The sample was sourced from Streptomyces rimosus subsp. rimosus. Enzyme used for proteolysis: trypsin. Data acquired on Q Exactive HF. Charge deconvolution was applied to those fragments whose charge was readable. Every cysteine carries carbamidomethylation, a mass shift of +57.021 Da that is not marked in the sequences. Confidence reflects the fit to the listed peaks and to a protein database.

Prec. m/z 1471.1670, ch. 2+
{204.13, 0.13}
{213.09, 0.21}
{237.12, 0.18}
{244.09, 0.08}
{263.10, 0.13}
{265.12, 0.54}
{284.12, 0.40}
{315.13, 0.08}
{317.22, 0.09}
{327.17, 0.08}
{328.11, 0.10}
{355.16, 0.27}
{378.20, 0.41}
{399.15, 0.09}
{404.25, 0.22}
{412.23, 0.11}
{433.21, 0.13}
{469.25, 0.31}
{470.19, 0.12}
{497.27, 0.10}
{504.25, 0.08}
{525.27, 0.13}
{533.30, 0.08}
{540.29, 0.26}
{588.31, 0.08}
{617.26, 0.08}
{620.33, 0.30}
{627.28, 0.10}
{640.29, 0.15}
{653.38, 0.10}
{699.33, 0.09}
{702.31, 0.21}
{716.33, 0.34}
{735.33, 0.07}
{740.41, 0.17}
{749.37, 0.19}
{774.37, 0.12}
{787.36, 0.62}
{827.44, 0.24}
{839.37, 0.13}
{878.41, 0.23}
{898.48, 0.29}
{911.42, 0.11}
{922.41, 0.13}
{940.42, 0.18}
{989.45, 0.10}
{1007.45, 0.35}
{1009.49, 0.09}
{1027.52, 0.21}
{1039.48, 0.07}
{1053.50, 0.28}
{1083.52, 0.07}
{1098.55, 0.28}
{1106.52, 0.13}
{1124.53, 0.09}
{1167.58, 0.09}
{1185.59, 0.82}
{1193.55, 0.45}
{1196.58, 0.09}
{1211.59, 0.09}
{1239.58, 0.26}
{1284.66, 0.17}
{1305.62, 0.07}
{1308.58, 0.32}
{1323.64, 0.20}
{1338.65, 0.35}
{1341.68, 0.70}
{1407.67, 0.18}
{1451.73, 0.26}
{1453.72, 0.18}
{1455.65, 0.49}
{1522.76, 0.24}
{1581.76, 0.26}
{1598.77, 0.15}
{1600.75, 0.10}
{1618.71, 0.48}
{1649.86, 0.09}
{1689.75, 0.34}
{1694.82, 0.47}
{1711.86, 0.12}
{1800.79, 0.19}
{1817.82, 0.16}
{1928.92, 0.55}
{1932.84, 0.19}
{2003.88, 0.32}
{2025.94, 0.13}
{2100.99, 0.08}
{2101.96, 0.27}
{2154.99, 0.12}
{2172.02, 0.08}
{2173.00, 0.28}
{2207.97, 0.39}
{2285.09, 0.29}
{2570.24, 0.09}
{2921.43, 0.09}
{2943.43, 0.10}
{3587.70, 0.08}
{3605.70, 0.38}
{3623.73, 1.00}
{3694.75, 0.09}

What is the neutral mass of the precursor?
2940.319 Da; that is (m/z − 1.00728) times 2.

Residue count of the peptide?
The peptide has 26 residues.

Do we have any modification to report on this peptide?
No, nothing to report.

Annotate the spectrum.
y2+ 204.13, y3+ 317.22, y4+ 404.25, y5+ 533.30, y6+ 620.33, y7+ 749.37, y8+ 878.41, y9+ 1007.45, y10+ 1106.52, y11+ 1193.55, y12+ 1308.58, y13+ 1455.65, y14+ 1618.71, y15+ 1689.75, y16+ 1817.82, y17+ 1932.84, y18+ 2003.88, y20+ 2207.97, b2+ 265.12, b3+ 378.20, b9+ 1009.49, b10+ 1124.53, y9-H2O+ 989.45, y16-NH3+ 1800.79, b5-NH3+ 588.31, b7-NH3+ 774.37, b12-H2O+ 1305.62, a2+ 237.12, internal ADQ 315.13

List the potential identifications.
TYLLNEGFADQAYFDSVEEESESLGK, probability 0.99

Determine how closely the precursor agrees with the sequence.
Using the theoretical m/z of 1471.1667, one obtains an error of +0.2 ppm.

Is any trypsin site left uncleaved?
It has none.